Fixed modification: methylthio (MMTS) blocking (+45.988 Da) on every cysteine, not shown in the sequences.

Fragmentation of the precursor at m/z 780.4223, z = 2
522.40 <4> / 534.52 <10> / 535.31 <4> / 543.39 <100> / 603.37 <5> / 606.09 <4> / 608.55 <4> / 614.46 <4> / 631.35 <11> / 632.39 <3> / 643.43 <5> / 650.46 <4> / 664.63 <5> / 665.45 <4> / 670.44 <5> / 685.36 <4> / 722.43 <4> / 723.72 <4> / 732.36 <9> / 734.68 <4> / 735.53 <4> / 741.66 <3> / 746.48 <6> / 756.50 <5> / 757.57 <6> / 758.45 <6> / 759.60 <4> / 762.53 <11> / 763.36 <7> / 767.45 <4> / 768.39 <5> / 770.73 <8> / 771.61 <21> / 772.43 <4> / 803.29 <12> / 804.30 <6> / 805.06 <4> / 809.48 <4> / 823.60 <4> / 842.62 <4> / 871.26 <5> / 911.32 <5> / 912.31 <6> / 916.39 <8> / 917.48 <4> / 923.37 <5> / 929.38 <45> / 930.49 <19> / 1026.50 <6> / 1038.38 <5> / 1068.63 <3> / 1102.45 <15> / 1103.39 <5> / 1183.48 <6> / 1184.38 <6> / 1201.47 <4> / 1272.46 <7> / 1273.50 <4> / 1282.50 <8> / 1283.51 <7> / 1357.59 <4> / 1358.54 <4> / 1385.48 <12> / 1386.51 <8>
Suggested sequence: FIVDRPFYYALR
Conf.: 99%
Mods: none
Theoretical neutral mass: 1558.8296 Da
Mass error: +0.3 ppm
Residues whose order the peaks leave open: F1-D4, P6-F7
Fragment annotation: y5 at 685.36, y7 at 929.38, y8^2 at 543.39, b5 at 631.35, b8 at 1038.38, b9 at 1201.47, b10 at 1272.46, b11 at 1385.48, y7-NH3 at 912.31, y10-NH3 at 1282.50, a5 at 603.37, parent-H2O^2 at 771.61, b5 iso1 at 632.39, y7 iso1 at 930.49, b10 iso1 at 1273.50, y10-NH3 iso1 at 1283.51, b11 iso1 at 1386.51

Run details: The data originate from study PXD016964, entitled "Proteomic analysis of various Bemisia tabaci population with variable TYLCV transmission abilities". The sample originates from Bemisia tabaci. Protein cleavage by trypsin. Instrument = LTQ Orbitrap Velos. Fragment m/z values are accurate only to about 0.5.